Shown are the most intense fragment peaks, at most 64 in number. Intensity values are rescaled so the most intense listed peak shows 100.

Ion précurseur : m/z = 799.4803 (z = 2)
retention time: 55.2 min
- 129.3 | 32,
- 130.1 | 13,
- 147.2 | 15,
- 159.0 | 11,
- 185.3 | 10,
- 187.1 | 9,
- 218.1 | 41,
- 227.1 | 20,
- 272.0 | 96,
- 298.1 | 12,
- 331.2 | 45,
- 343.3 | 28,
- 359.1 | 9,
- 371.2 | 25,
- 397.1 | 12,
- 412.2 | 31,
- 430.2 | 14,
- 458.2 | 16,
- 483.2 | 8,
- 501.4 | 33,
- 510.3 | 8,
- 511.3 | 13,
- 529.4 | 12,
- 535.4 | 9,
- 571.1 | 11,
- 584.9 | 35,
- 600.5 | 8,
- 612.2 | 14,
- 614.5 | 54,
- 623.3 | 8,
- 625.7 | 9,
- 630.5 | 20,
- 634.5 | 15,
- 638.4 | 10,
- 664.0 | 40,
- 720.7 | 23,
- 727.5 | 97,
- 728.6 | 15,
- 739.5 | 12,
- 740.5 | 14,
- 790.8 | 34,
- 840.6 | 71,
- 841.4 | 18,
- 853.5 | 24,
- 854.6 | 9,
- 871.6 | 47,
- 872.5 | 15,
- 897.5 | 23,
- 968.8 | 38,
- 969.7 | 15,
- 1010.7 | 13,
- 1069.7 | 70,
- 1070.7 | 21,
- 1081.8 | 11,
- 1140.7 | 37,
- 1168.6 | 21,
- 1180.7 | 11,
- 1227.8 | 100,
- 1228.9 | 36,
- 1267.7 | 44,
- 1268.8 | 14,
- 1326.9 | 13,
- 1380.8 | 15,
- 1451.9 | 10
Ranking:
#1 SALVSATKLPEAVIAK, 99%
Precursor error: +0.6 ppm | Intensity explained: 83% | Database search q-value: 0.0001 | Protein's organism: Methylorubrum extorquens | Measured neutral mass: 1596.946 Da | Order taken from the database: S1-A2, P10-E11
Peak labels:
ion	m/z
y1	147.2
y2	218.1
y3	331.2
y5	501.4
y7	727.5
y8	840.6
y9	968.8
y10	1069.7
y10^2	535.4
y11	1140.7
y11^2	571.1
y12	1227.8
y12^2	614.5
y13	1326.9
y13^2	664.0
y14^2	720.7
b2	159.0
b3	272.0
b4	371.2
b5	458.2
b6	529.4
b9	871.6
b12	1168.6
b12^2	584.9
b13	1267.7
b13^2	634.5
b14	1380.8
b15	1451.9
y5-18	483.2
b6-18	511.3
b8-18	740.5
b9-18	853.5
a4	343.3
y4 or a5	430.2
y6 or b7	630.5
precursor-18^2	790.8
y7 M+1	728.6
y8 M+1	841.4
b9-18 M+1	854.6
b9 M+1	872.5
y9 M+1	969.7
y10 M+1	1070.7
y12 M+1	1228.9
b13 M+1	1268.8

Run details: Species sampled: Methylorubrum extorquens PA1. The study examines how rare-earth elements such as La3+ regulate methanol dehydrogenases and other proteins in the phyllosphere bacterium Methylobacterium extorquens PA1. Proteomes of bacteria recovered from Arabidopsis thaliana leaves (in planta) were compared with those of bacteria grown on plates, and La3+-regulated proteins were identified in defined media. The proteins underwent trypsin digestion. For these measurements the instrument was Orbitrap Fusion and fragmentation was done by HCD. Fragments were measured at unit resolution, so match them within 0.5 m/z.